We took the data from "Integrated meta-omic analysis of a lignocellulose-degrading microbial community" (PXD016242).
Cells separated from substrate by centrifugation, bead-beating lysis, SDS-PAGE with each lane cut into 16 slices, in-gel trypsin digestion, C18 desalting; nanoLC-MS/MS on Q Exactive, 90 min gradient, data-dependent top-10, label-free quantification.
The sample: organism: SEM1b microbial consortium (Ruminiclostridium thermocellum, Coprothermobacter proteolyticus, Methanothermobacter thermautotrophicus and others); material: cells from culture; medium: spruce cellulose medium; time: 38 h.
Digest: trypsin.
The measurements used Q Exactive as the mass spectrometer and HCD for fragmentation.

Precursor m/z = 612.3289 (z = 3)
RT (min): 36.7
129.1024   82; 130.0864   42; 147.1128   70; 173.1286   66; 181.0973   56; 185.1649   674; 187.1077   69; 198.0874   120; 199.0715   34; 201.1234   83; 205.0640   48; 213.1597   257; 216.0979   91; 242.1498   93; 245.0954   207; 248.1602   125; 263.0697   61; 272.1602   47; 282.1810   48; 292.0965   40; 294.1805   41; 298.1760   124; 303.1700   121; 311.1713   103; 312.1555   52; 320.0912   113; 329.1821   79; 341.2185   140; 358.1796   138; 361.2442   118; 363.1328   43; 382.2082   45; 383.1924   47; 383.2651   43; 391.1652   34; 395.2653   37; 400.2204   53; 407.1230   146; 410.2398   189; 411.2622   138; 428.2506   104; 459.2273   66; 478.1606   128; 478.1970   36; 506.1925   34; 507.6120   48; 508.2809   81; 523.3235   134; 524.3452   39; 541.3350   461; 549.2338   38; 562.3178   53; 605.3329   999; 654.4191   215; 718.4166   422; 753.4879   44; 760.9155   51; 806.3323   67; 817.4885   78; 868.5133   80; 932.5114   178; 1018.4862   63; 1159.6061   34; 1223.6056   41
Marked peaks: y1-H2O at 129.1024 | y1-NH3 at 130.0864 | y1 at 147.1128 | internal-SI-CO at 173.1286 | a2 at 185.1649 | internal-QS-H2O at 198.0874 | internal-SI at 201.1234 | internal-GM(+15.99) at 205.0640 | b2 at 213.1597 | internal-QS at 216.0979 | internal-IQ at 242.1498 | internal-PM(+15.99) at 245.0954 | y2 at 248.1602 | internal-M(+15.99)D at 263.0697 | internal-SIA at 272.1602 | internal-SGM(+15.99) at 292.0965 | y5^2 at 303.1700 | internal-IQS-H2O at 311.1713 | internal-GM(+15.99)D at 320.0912 | internal-IQS at 329.1821 | b3 at 341.2185 | internal-LPM(+15.99) at 358.1796 | y3 at 361.2442 | internal-ASGM(+15.99) at 363.1328 | internal-QSIA at 400.2204 | internal-SGM(+15.99)D at 407.1230 | b4-H2O at 410.2398 | b4 at 428.2506 | internal-PM(+15.99)IT at 459.2273 | y4 at 508.2809 | b5-H2O at 523.3235 | b5 at 541.3350 | y5 at 605.3329 | y6-CH4SO at 654.4191 | y6 at 718.4166 | y7-CH4SO at 753.4879 | y7 at 817.4885 | y8-CH4SO at 868.5133 | y8 at 932.5114 | b10 at 1018.4862 | y11-CH4SO at 1159.6061 | y11 at 1223.6056
Sequence: VIQSIASGM(+15.99)DVLPM(+15.99)ITK (99%)
Mods: oxidation on M9 and oxidation on M14; Formula: C79H139N19O26S2; Theoretical neutral mass: 1833.9580 Da; Mass error: +3.7 ppm; Bond coverage: 13 of 16; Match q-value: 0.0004; Protein match: L-threonine 3-dehydrogenase Tdh (tdh, L7VMY8); Taxon: Thermoclostridium stercorarium; Precursor neutral mass: 1833.965 Da